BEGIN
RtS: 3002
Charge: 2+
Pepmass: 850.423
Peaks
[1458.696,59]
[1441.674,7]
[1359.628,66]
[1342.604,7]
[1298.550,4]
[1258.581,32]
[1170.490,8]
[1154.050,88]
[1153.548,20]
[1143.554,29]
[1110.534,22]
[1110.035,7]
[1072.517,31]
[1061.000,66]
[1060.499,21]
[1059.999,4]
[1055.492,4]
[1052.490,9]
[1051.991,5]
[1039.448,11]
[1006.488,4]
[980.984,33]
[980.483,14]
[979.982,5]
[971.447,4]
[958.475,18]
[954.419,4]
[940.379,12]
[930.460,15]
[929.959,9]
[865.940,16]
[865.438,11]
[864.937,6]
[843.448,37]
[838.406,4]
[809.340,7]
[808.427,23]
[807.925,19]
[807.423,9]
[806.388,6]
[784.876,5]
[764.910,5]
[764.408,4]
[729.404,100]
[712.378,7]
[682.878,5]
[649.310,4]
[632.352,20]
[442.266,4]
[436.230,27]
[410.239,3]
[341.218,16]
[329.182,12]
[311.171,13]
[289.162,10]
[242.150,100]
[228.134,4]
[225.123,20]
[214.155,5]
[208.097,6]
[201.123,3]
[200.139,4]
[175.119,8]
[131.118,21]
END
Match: IQVTDANDNPPVFNR (firm)
PTMs: none | Molecular formula: C73H114N22O25 | Bond coverage: 12 of 14 | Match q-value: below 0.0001 | Observed mass: 1698.831 Da | Order taken from the database: I1-Q2, P11-V12
Matched peaks: 175.12 y(1), 289.16 y(2), 436.23 y(3), 632.35 y(5), 729.40 y(6), 843.45 y(7), 958.48 y(8), 1072.52 y(9), 1143.55 y(10), 1258.58 y(11), 1359.63 y(12), 1458.70 y(13), 242.15 b(2), 341.22 b(3), 442.27 b(4), 971.45 b(9), 712.38 y(6)-NH3, 1055.49 y(9)-NH3, 1342.60 y(12)-NH3, 1441.67 y(13)-NH3, 784.88 y(14)-H2O++, 225.12 b(2)-NH3, 954.42 b(9)-NH3, 214.16 a(2), 200.14 int. QV-CO, 201.12 int. VT, 228.13 int. QV, 311.17 int. QVT-H2O, 329.18 int. QVT

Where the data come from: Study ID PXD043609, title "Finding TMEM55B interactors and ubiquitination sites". Organism: Homo sapiens. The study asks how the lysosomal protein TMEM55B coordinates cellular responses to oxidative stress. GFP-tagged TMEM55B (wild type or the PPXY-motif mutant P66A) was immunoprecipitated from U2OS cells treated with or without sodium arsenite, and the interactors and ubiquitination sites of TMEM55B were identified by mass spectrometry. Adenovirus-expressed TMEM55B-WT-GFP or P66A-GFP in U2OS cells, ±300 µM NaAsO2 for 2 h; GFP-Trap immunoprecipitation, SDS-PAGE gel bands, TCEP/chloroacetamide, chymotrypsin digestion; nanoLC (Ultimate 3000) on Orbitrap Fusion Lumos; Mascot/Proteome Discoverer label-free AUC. Conditions of this sample: strain: U2OS; material: cells; genotype: overexpression of TMEM55B-GFP; extract: GFP immunoprecipitation, gel bands. Recorded with HCD fragmentation (instrument: Orbitrap Fusion Lumos).